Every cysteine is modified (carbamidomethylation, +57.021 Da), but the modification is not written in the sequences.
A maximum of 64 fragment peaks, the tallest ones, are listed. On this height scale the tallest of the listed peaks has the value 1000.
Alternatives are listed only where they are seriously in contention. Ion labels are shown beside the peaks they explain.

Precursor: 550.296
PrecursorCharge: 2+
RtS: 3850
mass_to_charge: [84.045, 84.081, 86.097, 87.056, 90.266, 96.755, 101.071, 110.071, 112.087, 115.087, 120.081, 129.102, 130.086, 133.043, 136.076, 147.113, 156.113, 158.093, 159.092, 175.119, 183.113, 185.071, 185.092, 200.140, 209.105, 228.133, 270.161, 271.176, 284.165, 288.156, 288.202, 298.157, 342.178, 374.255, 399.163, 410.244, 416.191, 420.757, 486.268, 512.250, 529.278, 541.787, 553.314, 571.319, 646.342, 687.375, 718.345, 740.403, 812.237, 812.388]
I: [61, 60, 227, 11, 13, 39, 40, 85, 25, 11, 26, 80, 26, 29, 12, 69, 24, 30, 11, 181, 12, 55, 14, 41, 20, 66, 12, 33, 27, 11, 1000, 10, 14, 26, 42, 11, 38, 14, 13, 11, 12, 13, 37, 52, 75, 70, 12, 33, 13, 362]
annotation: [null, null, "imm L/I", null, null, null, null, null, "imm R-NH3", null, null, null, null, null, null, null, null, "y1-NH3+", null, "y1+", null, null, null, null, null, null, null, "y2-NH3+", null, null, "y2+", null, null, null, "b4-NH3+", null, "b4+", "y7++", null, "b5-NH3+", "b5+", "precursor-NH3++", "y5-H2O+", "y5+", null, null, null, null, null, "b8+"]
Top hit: SGDRIPADIR 99%
PTMs: none
Monoisotopic mass: 1098.5782 Da
Share of listed intensity explained: 65%
Source protein: Sodium/potassium-transporting ATPase subunit alpha (TRIADDRAFT_63163, B3RIH3)
Protein positions: 164-173
Neutral mass: 1098.577 Da
Residues whose order the peaks leave open: S1-D3, P6-D8

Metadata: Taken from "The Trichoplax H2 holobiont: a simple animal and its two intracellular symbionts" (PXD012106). Sample from Trichoplax sp. H2. Sample conditions: material: whole animals. The digesting enzyme was trypsin. Fragment spectra were generated by HCD and measured on Q Exactive.